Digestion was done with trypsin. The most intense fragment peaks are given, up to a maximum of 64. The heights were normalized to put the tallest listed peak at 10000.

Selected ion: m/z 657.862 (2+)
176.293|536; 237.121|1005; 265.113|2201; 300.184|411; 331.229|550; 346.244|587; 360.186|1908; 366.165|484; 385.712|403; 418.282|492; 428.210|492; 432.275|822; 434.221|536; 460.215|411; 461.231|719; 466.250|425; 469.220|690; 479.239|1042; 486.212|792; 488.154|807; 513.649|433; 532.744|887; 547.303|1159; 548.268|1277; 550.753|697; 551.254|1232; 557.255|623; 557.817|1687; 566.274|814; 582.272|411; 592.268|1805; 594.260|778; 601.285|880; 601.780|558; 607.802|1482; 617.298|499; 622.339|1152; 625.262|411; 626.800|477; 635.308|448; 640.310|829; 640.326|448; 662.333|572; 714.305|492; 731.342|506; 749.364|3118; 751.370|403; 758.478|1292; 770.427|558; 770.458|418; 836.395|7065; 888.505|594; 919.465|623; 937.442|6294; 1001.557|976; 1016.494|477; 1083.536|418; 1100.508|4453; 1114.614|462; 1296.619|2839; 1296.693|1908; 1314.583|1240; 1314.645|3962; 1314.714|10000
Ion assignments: 346.244 (y3 +AKK) | 758.478 (y7) | 1001.557 (y9 +NE) | 557.817 (y10(2+) +L) | 622.339 (y11(2+) +E) | 428.210 (b4) | 557.255 (b5 +E) | 1314.714 (precursor)
Putative IDs:
* AELNEELVAAKK: 65%
Precursor neutral mass: 1313.709 Da